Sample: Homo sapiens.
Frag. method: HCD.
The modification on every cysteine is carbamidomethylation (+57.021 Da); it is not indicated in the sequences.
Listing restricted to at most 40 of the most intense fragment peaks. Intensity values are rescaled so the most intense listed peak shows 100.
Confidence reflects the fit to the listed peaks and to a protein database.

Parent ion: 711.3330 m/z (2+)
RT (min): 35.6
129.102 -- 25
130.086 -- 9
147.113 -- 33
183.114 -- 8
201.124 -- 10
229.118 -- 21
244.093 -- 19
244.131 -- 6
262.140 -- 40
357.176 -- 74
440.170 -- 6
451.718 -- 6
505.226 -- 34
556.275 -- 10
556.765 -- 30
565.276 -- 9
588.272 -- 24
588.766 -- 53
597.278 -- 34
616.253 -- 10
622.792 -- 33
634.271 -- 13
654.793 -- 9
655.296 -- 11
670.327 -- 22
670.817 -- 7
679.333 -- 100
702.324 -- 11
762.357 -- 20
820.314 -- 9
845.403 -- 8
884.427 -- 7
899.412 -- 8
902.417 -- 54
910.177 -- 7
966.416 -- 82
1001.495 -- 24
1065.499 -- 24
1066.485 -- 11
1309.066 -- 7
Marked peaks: 147.113 (y1 +K), 262.140 (y2 +D), 505.226 (y4 +NE), 634.271 (y5 +E), 762.357 (y6 +K), 966.416 (y8 +GM[+15.9949]), 1065.499 (y9 +V), 597.278 (y10++ +Q), 654.793 (y11++ +D), 229.118 (b2 +LD), 357.176 (b3 +Q), 129.102 (y1-H2O), 130.086 (y1-NH3), 244.131 (y2-H2O), 616.253 (y5-H2O), 845.403 (y7-CH4SO), 902.417 (y8-CH4SO), 1001.495 (y9-CH4SO), 565.276 (y10-CH4SO++), 588.272 (y10-H2O++), 588.766 (y10-NH3++), 622.792 (y11-CH4SO++), 201.124 (a2), 679.333 (parent-CH4SO++), 702.324 (parent-H2O++), 244.093 (internal-DQ), 655.296 (y11++ 13C)
Interpretation: LDQVGM[+15.9949]KENEDK - firm
Elemental formula: C57H96N16O24S
Theoretical neutral mass: 1420.6504 Da
Precursor error: +0.7 ppm
Share of listed intensity explained: 85%
Organism: Homo sapiens
Precursor neutral mass: 1420.651 Da